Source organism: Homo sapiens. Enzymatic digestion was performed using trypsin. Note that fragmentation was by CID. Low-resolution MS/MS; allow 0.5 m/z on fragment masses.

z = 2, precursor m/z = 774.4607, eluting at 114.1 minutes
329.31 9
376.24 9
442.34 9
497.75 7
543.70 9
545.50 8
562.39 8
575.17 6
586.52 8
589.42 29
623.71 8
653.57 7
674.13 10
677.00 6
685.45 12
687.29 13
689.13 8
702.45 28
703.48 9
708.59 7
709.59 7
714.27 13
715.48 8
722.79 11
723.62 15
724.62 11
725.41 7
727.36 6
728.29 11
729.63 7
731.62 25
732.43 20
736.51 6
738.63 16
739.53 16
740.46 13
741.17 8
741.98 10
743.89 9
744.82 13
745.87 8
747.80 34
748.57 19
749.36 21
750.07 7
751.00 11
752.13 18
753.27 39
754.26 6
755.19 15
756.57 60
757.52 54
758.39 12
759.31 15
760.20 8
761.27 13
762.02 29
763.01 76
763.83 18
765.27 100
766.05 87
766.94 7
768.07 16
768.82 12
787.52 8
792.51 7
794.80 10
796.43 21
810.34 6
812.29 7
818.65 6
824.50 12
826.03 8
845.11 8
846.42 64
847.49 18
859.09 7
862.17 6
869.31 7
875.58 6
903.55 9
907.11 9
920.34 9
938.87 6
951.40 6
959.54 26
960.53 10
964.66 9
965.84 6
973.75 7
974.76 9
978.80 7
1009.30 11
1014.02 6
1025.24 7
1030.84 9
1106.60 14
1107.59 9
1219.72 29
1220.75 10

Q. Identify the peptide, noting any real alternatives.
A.
  [TMT6plex]-VLFIPSSPGVFR - 0.98

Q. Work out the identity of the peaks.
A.
765.27 → p-H2O++
846.42 → y8
1219.72 → y11
589.42 → b3
702.45 → b4
959.54 → y9
749.36 → y7
847.49 → y8 13C
1106.60 → y10
960.53 → y9 13C
1220.75 → y11 13C
329.31 → b1
703.48 → b4 13C
1107.59 → y10 13C
442.34 → b2
575.17 → y5

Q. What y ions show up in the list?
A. y5, y7, y8, y9, y10 and y11.

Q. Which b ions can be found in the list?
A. b1, b2, b3 and b4.

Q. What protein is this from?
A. Centrosomal protein of 192 kDa (CEP192, Q8TEP8), residues 1446 to 1457.

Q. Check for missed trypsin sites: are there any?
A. No site was missed.